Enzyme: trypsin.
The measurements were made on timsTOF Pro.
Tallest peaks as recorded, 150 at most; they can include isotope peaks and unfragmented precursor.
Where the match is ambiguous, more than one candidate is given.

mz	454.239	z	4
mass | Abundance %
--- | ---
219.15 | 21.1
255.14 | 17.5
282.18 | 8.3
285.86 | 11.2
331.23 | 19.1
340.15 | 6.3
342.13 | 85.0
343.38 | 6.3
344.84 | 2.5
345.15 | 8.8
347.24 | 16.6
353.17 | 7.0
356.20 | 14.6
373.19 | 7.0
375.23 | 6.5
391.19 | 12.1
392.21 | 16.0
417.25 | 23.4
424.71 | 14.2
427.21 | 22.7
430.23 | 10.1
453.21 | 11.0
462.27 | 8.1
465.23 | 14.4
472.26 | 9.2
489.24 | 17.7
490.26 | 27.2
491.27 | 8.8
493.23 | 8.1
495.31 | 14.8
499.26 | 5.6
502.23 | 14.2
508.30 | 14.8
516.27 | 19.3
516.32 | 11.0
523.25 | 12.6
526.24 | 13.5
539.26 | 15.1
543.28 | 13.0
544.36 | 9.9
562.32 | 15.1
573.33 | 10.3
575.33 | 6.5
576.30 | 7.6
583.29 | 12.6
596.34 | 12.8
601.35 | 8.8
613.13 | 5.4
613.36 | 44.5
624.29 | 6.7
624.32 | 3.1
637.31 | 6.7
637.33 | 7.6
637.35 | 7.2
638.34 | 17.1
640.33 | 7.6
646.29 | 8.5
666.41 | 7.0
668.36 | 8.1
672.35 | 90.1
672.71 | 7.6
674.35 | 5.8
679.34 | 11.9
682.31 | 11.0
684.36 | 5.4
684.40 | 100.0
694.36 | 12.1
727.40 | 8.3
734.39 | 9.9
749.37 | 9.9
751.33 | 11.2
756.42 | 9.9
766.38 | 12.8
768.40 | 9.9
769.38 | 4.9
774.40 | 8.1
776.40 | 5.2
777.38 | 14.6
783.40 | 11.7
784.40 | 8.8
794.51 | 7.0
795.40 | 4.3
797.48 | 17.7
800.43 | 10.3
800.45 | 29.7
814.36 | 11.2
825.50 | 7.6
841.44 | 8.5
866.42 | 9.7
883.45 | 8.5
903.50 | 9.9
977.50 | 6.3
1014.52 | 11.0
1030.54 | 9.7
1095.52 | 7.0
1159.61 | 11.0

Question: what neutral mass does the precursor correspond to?
It comes to 1812.927 Da, via (m/z − 1.00728) × 4.

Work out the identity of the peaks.
331.23: y3
672.35: y6
800.45: y7
1030.54: y9
391.19: b3
490.26: b4
637.33: b5
784.40: b6
783.40: y7-17
392.21: y7-17^2+
1159.61: y10-18
373.19: b3-18
472.26: b4-18
766.38: b6-18
491.27: b4 isotope

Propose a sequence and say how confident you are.
FDKVFFETKPEDLAK
Confidence in the match: 0.99
Alternatives: none

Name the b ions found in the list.
b3, b4, b5 and b6.

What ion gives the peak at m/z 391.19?
The ion b3 accounts for m/z 391.19: the first 3 residues (FDK), charge 1+.